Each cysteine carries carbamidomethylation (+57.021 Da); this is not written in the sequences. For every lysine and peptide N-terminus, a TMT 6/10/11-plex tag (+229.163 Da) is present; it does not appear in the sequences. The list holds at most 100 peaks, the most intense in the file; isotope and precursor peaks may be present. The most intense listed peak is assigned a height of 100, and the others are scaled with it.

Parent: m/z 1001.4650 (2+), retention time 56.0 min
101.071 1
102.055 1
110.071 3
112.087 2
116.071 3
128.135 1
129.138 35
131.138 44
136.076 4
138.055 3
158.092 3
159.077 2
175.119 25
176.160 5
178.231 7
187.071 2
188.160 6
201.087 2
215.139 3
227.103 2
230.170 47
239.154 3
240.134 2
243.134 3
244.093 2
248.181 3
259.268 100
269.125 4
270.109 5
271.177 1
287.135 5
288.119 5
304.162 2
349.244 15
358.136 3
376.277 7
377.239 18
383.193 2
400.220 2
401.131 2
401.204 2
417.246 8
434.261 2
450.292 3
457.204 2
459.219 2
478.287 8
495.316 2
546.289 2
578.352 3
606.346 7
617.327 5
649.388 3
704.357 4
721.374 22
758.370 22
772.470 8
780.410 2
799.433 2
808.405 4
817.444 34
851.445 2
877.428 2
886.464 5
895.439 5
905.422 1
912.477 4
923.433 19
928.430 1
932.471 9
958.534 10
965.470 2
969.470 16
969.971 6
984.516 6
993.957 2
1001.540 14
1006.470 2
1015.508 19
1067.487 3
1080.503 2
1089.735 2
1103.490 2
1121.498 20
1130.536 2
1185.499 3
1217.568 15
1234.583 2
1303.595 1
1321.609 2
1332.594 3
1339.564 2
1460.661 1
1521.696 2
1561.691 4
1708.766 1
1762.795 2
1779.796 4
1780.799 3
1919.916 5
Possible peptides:
#1 FTQDSDM[Oxidation]DLSAEIER, very high
Modifications: oxidation on M7 | Theoretical neutral mass: 2000.9200 Da | Error: -2.3 ppm | Cleavages seen: 14 of 14 | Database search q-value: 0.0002 | From protein: Acetyl-coenzyme A carboxylase carboxyl transferase subunit alpha (accA, O34847) | Residues: 24-38 | Organism: Bacillus subtilis | Measured neutral mass: 2000.915 Da | Order not shown by the fragments: none
Fragment ions:
  230.170 tag ion
  131.138 reporter ion
  129.138 reporter ion
  817.444 y7
  175.119 y1
  721.374 b4
  1121.498 b8-CH4SO
  1015.508 y9-CH4SO
  923.433 b6
  377.239 b1
  969.470 prec-CH4SO 2+
  1217.568 y11-CH4SO
  349.244 a1
  932.471 y8
  478.287 b2
  417.246 y3
  606.346 b3
  969.971 prec-CH4SO 2+ M+1
  288.119 int SAE
  895.439 a6
  287.135 y2-NH3
  617.327 y5
  270.109 int SAE-H2O
  704.357 y6
  808.405 b5
  450.292 a2
  158.092 y1-NH3
  1185.499 b8
  578.352 a3
  1332.594 y12-CH4SO
  304.162 y2
  401.204 int LSAE
  1234.583 b9-CH4SO
  1321.609 b10-CH4SO
  1521.696 b12-CH4SO
  1130.536 y10-CH4SO
  780.410 a5
  400.220 y3-NH3
  112.087 imm. R-NH3
  1006.470 b7-CH4SO
  799.433 y7-H2O
  546.289 y4
  905.422 b6-H2O
  128.135 reporter ion
  102.055 imm. E
  1460.661 y13-CH4SO
  101.071 imm. Q

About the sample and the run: organism=Bacillus subtilis PY79. Proteins were subjected to digestion with trypsin. The mass spectrometer used for acquisition was Orbitrap Fusion.